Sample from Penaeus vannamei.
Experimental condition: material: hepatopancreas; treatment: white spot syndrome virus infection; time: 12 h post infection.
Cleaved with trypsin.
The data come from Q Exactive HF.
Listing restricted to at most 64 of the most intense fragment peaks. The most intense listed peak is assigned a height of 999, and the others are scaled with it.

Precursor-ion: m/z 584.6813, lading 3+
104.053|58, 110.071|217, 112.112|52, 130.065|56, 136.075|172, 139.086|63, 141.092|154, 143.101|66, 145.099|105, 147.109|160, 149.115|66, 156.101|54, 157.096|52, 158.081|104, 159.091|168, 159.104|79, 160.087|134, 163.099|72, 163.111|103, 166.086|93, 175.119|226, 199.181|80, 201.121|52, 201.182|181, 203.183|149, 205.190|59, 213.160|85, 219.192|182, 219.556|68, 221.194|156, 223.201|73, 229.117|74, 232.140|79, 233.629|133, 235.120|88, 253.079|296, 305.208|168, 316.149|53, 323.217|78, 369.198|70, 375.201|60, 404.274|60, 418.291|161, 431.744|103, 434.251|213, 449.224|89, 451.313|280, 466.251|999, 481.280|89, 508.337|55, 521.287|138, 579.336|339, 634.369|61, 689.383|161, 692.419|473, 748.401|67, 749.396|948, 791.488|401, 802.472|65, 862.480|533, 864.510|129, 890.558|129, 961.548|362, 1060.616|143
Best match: [iTRAQ8plex]-ESIDIVVLLPHGR
Estimated confidence: 99%
Close rivals: n/a
Chemical formula: C72[13C]7H134N21[15N]O22
Monoisotopic mass: 1751.0248 Da
Explained intensity: 57%
Bond coverage: 12 of 12
Protein: Threonine synthase-like 2 (C7M84_003756, A0A423UB47)
Ions assigned:
104.053|58 <unassigned>, 110.071|217 <imm. H>, 112.112|52 <unassigned>, 130.065|56 <unassigned>, 136.075|172 <unassigned>, 139.086|63 <unassigned>, 141.092|154 <unassigned>, 143.101|66 <unassigned>, 145.099|105 <unassigned>, 147.109|160 <unassigned>, 149.115|66 <unassigned>, 156.101|54 <unassigned>, 157.096|52 <unassigned>, 158.081|104 <unassigned>, 159.091|168 <unassigned>, 159.104|79 <unassigned>, 160.087|134 <unassigned>, 163.099|72 <unassigned>, 163.111|103 <unassigned>, 166.086|93 <unassigned>, 175.119|226 <y1>, 199.181|80 <unassigned>, 201.121|52 <internal-SI>, 201.182|181 <unassigned>, 203.183|149 <unassigned>, 205.190|59 <unassigned>, 213.160|85 <internal-IV>, 219.192|182 <unassigned>, 219.556|68 <unassigned>, 221.194|156 <unassigned>, 223.201|73 <unassigned>, 229.117|74 <internal-ID>, 232.140|79 <y2>, 233.629|133 <y4^2+>, 235.120|88 <internal-PH>, 253.079|296 <unassigned>, 305.208|168 <unassigned>, 316.149|53 <internal-SID>, 323.217|78 <unassigned>, 369.198|70 <y3>, 375.201|60 <unassigned>, 404.274|60 <unassigned>, 418.291|161 <unassigned>, 431.744|103 <unassigned>, 434.251|213 <b1>, 449.224|89 <y4-NH3>, 451.313|280 <unassigned>, 466.251|999 <y4>, 481.280|89 <unassigned>, 508.337|55 <unassigned>, 521.287|138 <b2>, 579.336|339 <y5>, 634.369|61 <b3>, 689.383|161 <unassigned>, 692.419|473 <y6>, 748.401|67 <unassigned>, 749.396|948 <b4>, 791.488|401 <y7>, 802.472|65 <unassigned>, 862.480|533 <b5>, 864.510|129 <unassigned>, 890.558|129 <y8>, 961.548|362 <b6>, 1060.616|143 <b7>